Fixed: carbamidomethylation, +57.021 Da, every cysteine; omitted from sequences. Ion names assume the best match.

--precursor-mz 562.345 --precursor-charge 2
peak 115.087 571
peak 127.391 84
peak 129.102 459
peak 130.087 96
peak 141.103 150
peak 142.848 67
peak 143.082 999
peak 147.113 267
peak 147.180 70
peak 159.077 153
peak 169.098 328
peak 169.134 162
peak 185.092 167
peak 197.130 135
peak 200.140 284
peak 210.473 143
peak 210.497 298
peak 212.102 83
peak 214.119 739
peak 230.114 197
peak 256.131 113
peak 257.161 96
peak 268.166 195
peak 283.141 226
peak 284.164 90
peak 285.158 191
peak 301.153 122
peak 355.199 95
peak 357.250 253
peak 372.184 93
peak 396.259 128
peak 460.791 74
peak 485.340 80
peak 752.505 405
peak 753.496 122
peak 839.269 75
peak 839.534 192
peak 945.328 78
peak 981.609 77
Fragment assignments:
- y1, 147.113
- y3, 357.250
- y4, 485.340
- y7, 752.505
- y8, 839.534
- y10, 981.609
- b2, 143.082
- b3, 214.119
- b4, 285.158
- b5, 372.184
- y1-H2O, 129.102
- y1-NH3, 130.087
- a2, 115.087
- a4, 257.161
- int AS, 159.077
- int PV-CO, 169.134
- int SP, 185.092
- int PV, 197.130
- int AK, 200.140
- int AAS-H2O, 212.102
- int AAS, 230.114
- int ASP, 256.131
- int PVA, 268.166
- int AAAS, 301.153
- int ASPV, 355.199
- int PVAK, 396.259
Leading candidate: AAAASPVAKPLK
Reliability: 99%
PTMs: none | Formula: C51H90N14O14 | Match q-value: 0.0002 | From protein: DNA-binding protein (PHG287, Q7WX55) | Organism: Cupriavidus necator

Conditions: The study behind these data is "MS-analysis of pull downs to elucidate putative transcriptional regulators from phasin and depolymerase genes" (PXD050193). The analysed material came from Cupriavidus necator H16. Promoter pull-down assays with crude protein extracts of a Ralstonia eutropha (Cupriavidus necator) H16-derived PHA copolymer-producing strain were used to find putative transcriptional regulators of the phasin gene phaP1 and the depolymerase genes phaZ3 and phaZ5. Extracts came from the growth phase (24 h, basal PHA) and the PHA-accumulation phase (72 h) on canola oil. Recorded for this sample: strain: Re2058/pCB113 (derived from H16); material: promoter pull-down eluate from crude protein extract; medium: mineral salts medium with canola oil and urea; treatment: promoter DNA pull-down. Proteins were digested with trypsin. Mass spectrometer used: Q Exactive HF. Fragment m/z values are singly charged equivalents where a charge could be assigned, and as recorded otherwise.